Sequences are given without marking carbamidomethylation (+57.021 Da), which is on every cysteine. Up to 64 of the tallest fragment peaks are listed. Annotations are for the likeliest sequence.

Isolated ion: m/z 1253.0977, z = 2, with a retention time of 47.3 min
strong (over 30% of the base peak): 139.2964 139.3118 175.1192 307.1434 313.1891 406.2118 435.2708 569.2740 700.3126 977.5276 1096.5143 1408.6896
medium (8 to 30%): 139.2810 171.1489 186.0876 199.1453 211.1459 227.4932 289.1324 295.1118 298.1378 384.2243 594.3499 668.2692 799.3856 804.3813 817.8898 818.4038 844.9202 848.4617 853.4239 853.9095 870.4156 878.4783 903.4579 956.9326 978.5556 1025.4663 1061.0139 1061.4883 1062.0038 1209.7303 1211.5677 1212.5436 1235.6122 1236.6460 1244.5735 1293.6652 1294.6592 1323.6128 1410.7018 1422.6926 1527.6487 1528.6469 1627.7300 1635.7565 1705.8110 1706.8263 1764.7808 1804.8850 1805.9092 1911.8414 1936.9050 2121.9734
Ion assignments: {"a2": 171.1489, "internal NA": 186.0876, "b2": 199.1453, "internal PI": 211.1459, "y2-H2O": 289.1324, "internal MY": 295.1118, "internal PEA": 298.1378, "y2": 307.1434, "b3": 313.1891, "b4": 384.2243, "y3": 406.2118, "y4": 569.2740, "b6": 594.3499, "y5": 700.3126, "y6": 799.3856, "b16 2+": 853.9095, "y7": 870.4156, "b8": 878.4783, "y18 2+": 1061.4883, "y9": 1096.5143, "precursor-NH3 2+": 1244.5735, "b12": 1294.6592, "y13": 1528.6469, "y14": 1627.7300, "b15": 1635.7565, "b16": 1706.8263, "y15": 1764.7808, "y16": 1911.8414, "b18": 1936.9050, "y18": 2121.9734}
Shortlist: {"VVNAPIFHVN(deam)SDDPEAVMYVCK": 0.15, "VVNAPIFHVNSDDPEAVMYVCK isolated at M+1": 0.10}
Measured neutral mass: 2504.181 Da

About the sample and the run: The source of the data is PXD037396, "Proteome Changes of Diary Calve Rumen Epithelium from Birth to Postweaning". Sample organism: Bos taurus. Conditions of this sample: strain: Holstein; material: rumen epithelium. For digestion, trypsin was used. The spectra come from Q Exactive HF, and fragmentation was by HCD.